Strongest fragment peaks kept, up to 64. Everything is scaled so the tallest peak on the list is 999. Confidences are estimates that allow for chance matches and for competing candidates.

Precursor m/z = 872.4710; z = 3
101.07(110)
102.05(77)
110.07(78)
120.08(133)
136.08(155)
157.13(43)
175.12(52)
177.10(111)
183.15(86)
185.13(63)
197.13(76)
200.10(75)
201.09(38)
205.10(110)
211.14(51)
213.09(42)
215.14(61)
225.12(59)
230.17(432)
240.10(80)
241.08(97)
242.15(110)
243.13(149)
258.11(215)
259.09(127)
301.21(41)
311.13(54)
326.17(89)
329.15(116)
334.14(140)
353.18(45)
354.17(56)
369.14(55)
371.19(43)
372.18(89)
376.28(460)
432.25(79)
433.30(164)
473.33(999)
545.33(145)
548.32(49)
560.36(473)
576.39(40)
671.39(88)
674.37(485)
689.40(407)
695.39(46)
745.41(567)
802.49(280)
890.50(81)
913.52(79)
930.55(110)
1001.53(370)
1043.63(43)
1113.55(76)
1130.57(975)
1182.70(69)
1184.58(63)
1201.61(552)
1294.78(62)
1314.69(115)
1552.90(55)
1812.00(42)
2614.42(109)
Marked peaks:
376.28 y1 +K[TMT6plex]
473.33 y2 +P
560.36 y3 +S
689.40 y4 +E
802.49 y5 +L
930.55 y6 +Q
1043.63 y7 +L
301.21 b1 +[TMT6plex]-A
432.25 b2 +M
545.33 b3 +L
674.37 b4 +E
745.41 b5 +A
1001.53 b7 +QQ
1130.57 b8 +E
1201.61 b9 +A
1314.69 b10 +L
671.39 y4-H2O
913.52 y6-NH3
1113.55 b8-NH3
1184.58 b9-NH3
157.13 internal AL-CO
185.13 internal AL
200.10 internal AQ
201.09 internal EA
215.14 internal LE-CO
225.12 internal LE-H2O
240.10 internal QE-H2O
241.08 internal EE-H2O
242.15 internal LQ
243.13 internal LE
258.11 internal QE
259.09 internal EE
311.13 internal EAQ-H2O
329.15 internal EAQ
353.18 internal ELQ-H2O
354.17 internal LEE-H2O
371.19 internal ELQ
372.18 internal LEE
101.07 imm. Q
102.05 imm. E
230.17 cleaved tag
Peptide: [TMT6plex]-AMLEAQQEALEELQLESPK[TMT6plex] 0.99
Calculated monoisotopic mass: 2614.3930 Da | Share of listed intensity explained: 82% | From protein: Large ribosomal subunit protein mL40 (MRPL40, Q9NQ50) | Protein positions: 138-156 | Species: Homo sapiens

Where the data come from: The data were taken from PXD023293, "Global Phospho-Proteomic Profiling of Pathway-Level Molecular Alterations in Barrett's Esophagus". Sample source (organism): Homo sapiens. Recorded for this sample: material: esophageal biopsy; multiplexed: Barrett's esophagus, paired adjacent normal and non-Barrett's control biopsies. The peptides result from digestion with trypsin. Tandem mass spectra were obtained on Q Exactive HF-X. Fragment m/z values are singly charged equivalents where a charge could be assigned, and as recorded otherwise.